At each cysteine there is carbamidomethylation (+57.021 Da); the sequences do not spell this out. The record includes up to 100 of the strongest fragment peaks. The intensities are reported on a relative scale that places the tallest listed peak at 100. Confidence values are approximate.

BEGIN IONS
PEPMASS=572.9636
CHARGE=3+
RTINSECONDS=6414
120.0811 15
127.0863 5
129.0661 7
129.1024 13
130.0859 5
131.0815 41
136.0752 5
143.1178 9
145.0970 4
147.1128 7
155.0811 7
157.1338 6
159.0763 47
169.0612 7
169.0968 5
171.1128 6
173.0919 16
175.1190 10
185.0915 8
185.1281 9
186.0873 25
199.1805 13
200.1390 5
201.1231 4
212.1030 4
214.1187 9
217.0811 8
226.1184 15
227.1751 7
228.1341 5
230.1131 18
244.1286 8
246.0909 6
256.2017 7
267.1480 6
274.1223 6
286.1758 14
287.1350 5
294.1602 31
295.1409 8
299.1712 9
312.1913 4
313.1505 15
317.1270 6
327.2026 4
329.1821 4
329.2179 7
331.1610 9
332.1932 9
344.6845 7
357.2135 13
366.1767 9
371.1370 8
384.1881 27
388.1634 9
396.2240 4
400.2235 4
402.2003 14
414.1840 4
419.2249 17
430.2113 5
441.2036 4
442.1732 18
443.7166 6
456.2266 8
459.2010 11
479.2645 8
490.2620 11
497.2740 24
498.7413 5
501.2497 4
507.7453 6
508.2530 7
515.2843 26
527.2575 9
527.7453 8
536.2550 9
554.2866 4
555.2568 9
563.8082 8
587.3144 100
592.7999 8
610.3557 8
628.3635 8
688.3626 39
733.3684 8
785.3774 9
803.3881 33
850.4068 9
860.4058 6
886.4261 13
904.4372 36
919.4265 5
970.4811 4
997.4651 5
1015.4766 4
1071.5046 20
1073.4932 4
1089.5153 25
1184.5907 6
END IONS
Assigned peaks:
- y1, 147.1128
- y4, 332.1932
- y5, 419.2249
- y6, 490.2620
- y7, 587.3144
- y7^2, 294.1602
- y8, 688.3626
- y8^2, 344.6845
- y9, 803.3881
- y10, 904.4372
- y12, 1089.5153
- b2, 159.0763
- b3, 230.1131
- b4, 331.1610
- b5, 402.2003
- b6, 515.2843
- b7, 628.3635
- y1-H2O, 129.1024
- y1-NH3, 130.0859
- y2-H2O, 200.1390
- y2-NH3, 201.1231
- y9-H2O, 785.3774
- y10-H2O, 886.4261
- y10-H2O^2, 443.7166
- y11-NH3, 1015.4766
- y11-H2O^2, 507.7453
- y12-H2O, 1071.5046
- y12-H2O^2, 536.2550
- y13-H2O, 1184.5907
- y13-H2O^2, 592.7999
- b3-H2O, 212.1030
- b4-H2O, 313.1505
- b5-H2O, 384.1881
- b6-H2O, 497.2740
- b7-H2O, 610.3557
- a2, 131.0815
- internal GA, 129.0661
- internal IG-CO, 143.1178
- internal AT-CO, 145.0970
- internal AT-H2O, 155.0811
- internal AL-CO, 157.1338
- internal PA, 169.0968
- internal IG, 171.1128
- internal AT, 173.0919
- internal AL, 185.1281
- internal GQ, 186.0873
- internal LI-CO, 199.1805
- internal TN[+0.9840], 217.0811
- internal AAT-H2O, 226.1184
- internal LI, 227.1751
- internal AAT, 244.1286
- internal TAL, 286.1758
- internal GQT, 287.1350
- internal IGQ, 299.1712
- internal ATAL, 357.2135
Call: SAATALIGQTN[+0.9840]TPASGGAK
Posterior probability: 0.99
Alternatives: none close
Monoisotopic mass: 1715.8690 Da | Error: -0.0 ppm | Explained intensity: 73% | Bonds covered: 14 of 18 | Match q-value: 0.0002 | Precursor neutral mass: 1715.869 Da

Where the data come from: Sample details: organism: Synechococcus; treatment: uninfected. Cleavage enzyme: trypsin. Fragmentation: HCD; instrument: Q Exactive.